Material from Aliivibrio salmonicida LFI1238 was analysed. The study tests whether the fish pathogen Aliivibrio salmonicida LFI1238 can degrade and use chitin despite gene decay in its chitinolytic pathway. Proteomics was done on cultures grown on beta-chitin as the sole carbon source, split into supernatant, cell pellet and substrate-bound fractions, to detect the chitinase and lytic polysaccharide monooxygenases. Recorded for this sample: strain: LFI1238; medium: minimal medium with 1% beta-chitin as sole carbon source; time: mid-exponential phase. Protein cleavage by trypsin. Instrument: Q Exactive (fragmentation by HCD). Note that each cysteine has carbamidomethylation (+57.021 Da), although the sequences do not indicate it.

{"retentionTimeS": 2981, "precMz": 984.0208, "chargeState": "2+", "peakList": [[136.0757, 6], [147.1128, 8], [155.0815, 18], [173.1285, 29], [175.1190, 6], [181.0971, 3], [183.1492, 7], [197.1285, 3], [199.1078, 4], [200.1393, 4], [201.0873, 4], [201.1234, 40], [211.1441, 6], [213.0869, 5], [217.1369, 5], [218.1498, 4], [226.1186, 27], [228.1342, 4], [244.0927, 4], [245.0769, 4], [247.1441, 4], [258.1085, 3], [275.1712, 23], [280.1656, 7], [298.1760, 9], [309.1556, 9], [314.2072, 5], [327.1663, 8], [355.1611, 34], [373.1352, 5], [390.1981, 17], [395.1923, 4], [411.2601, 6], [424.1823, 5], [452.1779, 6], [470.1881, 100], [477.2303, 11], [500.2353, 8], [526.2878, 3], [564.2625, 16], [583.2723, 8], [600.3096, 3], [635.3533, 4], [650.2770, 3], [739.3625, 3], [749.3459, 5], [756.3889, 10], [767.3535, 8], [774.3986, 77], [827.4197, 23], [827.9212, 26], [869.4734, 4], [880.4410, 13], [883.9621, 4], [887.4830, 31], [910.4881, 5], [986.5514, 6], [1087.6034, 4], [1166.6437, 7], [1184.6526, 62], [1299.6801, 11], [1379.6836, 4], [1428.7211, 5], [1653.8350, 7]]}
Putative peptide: SLLPGAEDPTVLPLSSDGAK
Probability correct: 99%
Modifications: none
Theoretical neutral mass: 1966.0259 Da
Mass error: +0.6 ppm
Share of listed intensity explained: 87%
Bond coverage: 16 of 19
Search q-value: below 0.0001
Species: Aliivibrio salmonicida
Measured neutral mass: 1966.027 Da
Order not fixed by the main ion series: S1-L2, G5-A6, P13-L14
Peak labels: 147.1128: y(1); 218.1498: y(2); 275.1712: y(3); 390.1981: y(4); 477.2303: y(5); 564.2625: y(6); 774.3986: y(8); 887.4830: y(9); 986.5514: y(10); 1087.6034: y(11); 1184.6526: y(12); 1299.6801: y(13); 1428.7211: y(14); 1653.8350: y(17); 827.4197: y(17)++; 883.9621: y(18)++; 201.1234: b(2); 314.2072: b(3); 411.2601: b(4); 880.4410: b(9); 200.1393: y(2)-H2O; 756.3889: y(8)-H2O; 869.4734: y(9)-H2O; 1166.6437: y(12)-H2O; 173.1285: a(2); 155.0815: internal PG; 181.0971: internal PT-H2O; 183.1492: internal LP-CO; 199.1078: internal PT; 201.0873: internal AE; 211.1441: internal LP; 213.0869: internal DP; 226.1186: internal PGA; 244.0927: internal DGA; 245.0769: internal ED; 258.1085: internal GAE; 280.1656: internal PTV-H2O; 298.1760: internal PTV; 355.1611: internal PGAE; 373.1352: internal GAED; 470.1881: internal PGAED; 500.2353: internal PLSSD; 827.9212: y(17)++ 13C